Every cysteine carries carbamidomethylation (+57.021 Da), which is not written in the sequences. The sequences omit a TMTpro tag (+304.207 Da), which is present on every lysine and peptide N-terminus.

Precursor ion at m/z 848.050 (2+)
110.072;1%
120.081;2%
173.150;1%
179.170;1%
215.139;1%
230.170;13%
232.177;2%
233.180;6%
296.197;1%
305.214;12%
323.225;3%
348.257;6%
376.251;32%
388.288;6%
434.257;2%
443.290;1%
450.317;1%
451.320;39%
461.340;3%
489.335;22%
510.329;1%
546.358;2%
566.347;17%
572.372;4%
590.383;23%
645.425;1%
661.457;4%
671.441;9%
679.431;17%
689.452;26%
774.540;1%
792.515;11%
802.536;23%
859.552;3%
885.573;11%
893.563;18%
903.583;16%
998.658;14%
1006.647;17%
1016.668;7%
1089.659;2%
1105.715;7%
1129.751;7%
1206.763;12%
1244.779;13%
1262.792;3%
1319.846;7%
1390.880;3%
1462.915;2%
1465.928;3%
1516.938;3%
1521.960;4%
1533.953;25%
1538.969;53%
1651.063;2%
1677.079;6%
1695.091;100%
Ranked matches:
  AITVLTLLDK - 0.99
Formula: C66[13C]14H141N13[15N]4O21 | Theoretical neutral mass: 1694.0839 Da | Intensity explained: 76% | Backbone bonds with an ion: 9 of 9 | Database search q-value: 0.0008 | Source protein: Caveolae-associated protein 2 (CAVIN2, A0A9F2N561) | Precursor neutral mass: 1694.085 Da | Specificity: one end was not made by the enzyme | Order not fixed by the main ion series: none
Fragment ions: 215.139 -> internal IT; 305.214 -> cleaved tag; 348.257 -> a_1; 376.251 -> b_1; 451.320 -> y_1; 461.340 -> a_2; 489.335 -> b_2; 566.347 -> y_2; 572.372 -> b_3-H2O; 590.383 -> b_3; 661.457 -> a_4; 671.441 -> b_4-H2O; 679.431 -> y_3; 689.452 -> b_4; 774.540 -> a_5; 792.515 -> y_4; 802.536 -> b_5; 885.573 -> b_6-H2O; 893.563 -> y_5; 903.583 -> b_6; 998.658 -> b_7-H2O; 1006.647 -> y_6; 1016.668 -> b_7; 1105.715 -> y_7; 1129.751 -> b_8; 1206.763 -> y_8; 1244.779 -> b_9; 1319.846 -> y_9; 1695.091 -> p

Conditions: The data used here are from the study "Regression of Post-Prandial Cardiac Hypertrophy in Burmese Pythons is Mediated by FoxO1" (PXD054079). Sample organism: Python bivittatus. Recorded for this sample: material: heart ventricle tissue; mixed: pooled feeding timepoints (TMT multiplex). Enzymatic digestion was performed using trypsin. Spectrometer: Q Exactive HF-X. Peaks come from MaxQuant's processed lists, in which most multiply charged fragments are given as 1+.